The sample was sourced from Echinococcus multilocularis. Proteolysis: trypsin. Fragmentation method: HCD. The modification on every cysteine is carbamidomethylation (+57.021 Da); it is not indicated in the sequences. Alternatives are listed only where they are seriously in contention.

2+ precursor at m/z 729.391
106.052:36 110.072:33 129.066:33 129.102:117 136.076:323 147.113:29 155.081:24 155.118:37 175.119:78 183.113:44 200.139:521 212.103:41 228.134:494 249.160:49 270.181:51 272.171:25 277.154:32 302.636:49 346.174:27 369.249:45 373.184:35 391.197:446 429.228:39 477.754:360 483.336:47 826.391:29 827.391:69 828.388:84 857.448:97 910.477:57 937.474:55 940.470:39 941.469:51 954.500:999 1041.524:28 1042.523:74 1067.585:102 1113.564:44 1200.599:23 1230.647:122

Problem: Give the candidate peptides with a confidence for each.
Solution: NIYLPPTQASTPR
Confidence: firm, 99%
Next best: none

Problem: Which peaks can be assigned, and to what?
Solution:
- 136.076: immonium Y
- 175.119: y_1
- 200.139: a_2
- 228.134: b_2
- 249.160: int IY-CO
- 272.171: y_2
- 277.154: int IY
- 373.184: b_3-H2O
- 391.197: b_3
- 429.228: y_8^2
- 477.754: y_9^2
- 857.448: y_8
- 937.474: y_9-NH3
- 954.500: y_9
- 1067.585: y_10
- 1230.647: y_11

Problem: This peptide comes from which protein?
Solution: Lipase maturation factor (EmuJ_000995800, A0A068YFY9), residues 551 to 563.

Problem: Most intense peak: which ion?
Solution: The ion y_9 gives the peak at m/z 954.500; it corresponds to the last 9 residues (PPTQASTPR), charge 1+.

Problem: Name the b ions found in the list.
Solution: b2 and b3.

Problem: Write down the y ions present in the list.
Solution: y1, y2, y8, y9, y10 and y11.